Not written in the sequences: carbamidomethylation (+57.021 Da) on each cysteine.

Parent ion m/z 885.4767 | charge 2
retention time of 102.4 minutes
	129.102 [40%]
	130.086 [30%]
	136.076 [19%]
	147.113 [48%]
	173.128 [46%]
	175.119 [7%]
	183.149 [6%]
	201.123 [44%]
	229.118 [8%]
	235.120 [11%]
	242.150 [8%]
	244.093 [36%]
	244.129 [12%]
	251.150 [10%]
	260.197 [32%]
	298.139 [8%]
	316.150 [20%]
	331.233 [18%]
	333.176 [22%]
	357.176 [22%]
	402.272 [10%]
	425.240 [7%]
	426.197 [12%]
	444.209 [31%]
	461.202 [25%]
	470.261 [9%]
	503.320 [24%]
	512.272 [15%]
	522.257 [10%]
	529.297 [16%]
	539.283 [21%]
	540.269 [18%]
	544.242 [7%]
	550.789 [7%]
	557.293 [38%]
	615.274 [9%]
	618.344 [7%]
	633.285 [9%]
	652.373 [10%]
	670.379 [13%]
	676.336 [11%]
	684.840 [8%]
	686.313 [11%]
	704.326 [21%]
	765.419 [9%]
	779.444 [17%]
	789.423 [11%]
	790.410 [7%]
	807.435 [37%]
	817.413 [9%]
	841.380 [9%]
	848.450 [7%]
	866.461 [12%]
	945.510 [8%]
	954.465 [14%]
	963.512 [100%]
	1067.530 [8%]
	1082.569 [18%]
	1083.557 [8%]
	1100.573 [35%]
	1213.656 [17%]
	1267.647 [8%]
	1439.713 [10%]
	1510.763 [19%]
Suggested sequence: SLDQLLHPTFDTAALK, probability 0.99
Mods: none | Calculated monoisotopic mass: 1768.9359 Da | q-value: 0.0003 | Residues whose order the peaks leave open: S1-L2
Peaks accounted for: y1-H2O 129.10 | y1-NH3 130.09 | y1 147.11 | a2 173.13 | b2 201.12 | internal LD 229.12 | internal HP 235.12 | internal QL 242.15 | internal DQ 244.09 | internal TAA 244.13 | internal LH 251.15 | y2 260.20 | b3-H2O 298.14 | b3 316.15 | y3 331.23 | internal LDQ 357.18 | y4 402.27 | b4-H2O 426.20 | b4 444.21 | internal PTFD 461.20 | internal LDQL 470.26 | y5 503.32 | a5 529.30 | b5-H2O 539.28 | b5-NH3 540.27 | y10^2+ 550.79 | b5 557.29 | y6 618.34 | internal PTFDTA 633.29 | b6-H2O 652.37 | b6 670.38 | b12-NH3^2+ 676.34 | b12^2+ 684.84 | y7 765.42 | a7 779.44 | b7-H2O 789.42 | b7-NH3 790.41 | b7 807.44 | y8-H2O 848.45 | y8 866.46 | y9-H2O 945.51 | y9 963.51 | y10-H2O 1082.57 | y10-NH3 1083.56 | y10 1100.57 | y11 1213.66 | b13 1439.71 | b14 1510.76

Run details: Sample conditions: organism: human gut metagenome; material: feces. The enzyme used for digestion was trypsin. Measured on Q Exactive HF.